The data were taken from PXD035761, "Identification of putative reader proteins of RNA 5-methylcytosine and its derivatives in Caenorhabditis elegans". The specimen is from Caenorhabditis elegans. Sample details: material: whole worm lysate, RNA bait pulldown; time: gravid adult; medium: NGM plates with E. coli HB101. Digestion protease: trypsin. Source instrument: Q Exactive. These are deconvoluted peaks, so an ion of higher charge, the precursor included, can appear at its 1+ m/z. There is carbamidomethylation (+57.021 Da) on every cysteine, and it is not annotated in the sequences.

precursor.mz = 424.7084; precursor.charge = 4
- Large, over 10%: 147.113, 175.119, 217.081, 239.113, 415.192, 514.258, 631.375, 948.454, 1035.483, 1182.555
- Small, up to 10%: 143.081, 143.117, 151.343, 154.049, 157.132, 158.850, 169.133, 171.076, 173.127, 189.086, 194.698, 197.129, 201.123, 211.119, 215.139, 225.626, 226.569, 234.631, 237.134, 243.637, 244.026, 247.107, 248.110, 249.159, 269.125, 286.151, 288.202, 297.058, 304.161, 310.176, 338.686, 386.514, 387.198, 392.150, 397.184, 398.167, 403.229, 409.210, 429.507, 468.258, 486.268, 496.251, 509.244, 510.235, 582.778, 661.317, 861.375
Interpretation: EREVFSMREEVER, firm
Modifications: none; Chemical formula: C70H114N22O25S; Calculated mass: 1694.8046 Da; Matched intensity: 65%; Bond coverage: 11 of 12; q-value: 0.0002; Protein: Moesin/ezrin/radixin homolog 1 (erm-1, G5EGU8); Neutral mass: 1694.804 Da
Matched peaks:
y8 1035.483
y9 1182.555
b4 514.258
b3 415.192
y1 175.119
y7 948.454
a4 486.268
b9++ 582.778
b3-H2O 397.184
a3 387.198
b8-H2O++ 509.244
b4-H2O 496.251
b2 286.151
y3 403.229
y5 661.317
b2-NH3 269.125
y2 304.161
y6++ 409.210
b3-NH3 398.167